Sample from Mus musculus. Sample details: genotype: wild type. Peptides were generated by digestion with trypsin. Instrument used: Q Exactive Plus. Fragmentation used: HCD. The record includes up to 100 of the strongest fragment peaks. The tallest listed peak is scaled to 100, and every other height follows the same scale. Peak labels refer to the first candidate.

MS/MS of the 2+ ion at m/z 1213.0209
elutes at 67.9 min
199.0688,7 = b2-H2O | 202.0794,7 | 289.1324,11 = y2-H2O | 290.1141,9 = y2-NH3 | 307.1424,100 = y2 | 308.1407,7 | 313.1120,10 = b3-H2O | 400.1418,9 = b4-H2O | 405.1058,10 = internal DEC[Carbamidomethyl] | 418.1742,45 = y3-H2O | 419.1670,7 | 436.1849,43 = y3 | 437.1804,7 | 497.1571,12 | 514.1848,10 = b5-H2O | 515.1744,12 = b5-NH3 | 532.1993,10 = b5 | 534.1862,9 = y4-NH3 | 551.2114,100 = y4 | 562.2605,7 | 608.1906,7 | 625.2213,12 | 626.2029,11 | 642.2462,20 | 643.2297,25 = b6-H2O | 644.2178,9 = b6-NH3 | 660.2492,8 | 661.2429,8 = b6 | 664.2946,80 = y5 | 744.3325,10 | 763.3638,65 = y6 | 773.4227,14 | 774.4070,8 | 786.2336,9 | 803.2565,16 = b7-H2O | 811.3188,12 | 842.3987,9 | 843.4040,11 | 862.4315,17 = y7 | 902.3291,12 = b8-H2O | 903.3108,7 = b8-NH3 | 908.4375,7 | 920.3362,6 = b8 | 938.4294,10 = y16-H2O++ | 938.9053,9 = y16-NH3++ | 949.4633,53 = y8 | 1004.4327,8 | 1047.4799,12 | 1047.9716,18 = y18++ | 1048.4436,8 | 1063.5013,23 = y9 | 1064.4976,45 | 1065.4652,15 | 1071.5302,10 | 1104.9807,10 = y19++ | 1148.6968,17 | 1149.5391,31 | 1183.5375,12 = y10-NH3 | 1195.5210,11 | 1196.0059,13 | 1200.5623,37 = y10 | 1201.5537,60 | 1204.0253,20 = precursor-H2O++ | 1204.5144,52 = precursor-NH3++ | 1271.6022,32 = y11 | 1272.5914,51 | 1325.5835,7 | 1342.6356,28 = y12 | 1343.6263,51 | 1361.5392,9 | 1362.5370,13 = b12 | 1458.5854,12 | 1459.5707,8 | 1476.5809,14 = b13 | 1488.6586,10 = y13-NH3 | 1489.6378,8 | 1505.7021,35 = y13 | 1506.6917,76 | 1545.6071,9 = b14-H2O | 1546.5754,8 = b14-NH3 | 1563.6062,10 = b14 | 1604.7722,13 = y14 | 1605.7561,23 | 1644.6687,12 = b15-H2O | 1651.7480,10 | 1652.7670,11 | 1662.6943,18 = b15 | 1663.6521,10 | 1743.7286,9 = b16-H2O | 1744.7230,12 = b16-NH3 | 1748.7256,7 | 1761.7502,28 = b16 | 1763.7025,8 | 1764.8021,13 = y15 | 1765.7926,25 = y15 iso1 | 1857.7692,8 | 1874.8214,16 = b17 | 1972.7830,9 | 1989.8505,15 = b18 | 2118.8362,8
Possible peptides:
#1 ESNSNQ[Deamidated]C[Carbamidomethyl]VYAAHNSVVIDEC[Carbamidomethyl]K (strong, 90%)
#2 ESNSN[Deamidated]QC[Carbamidomethyl]VYAAHNSVVIDEC[Carbamidomethyl]K (very weak, 5%)
Too few site-determining ions to place the modification firmly.
Mods: deamidation on Q6, carbamidomethylation on C7 and carbamidomethylation on C20; Error: -2.0 ppm; Share of listed intensity explained: 62%; Bond coverage: 17 of 20; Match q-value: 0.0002; Measured neutral mass: 2424.027 Da; Order not fixed by the main ion series: E1-S2, S4-N5, C20-K21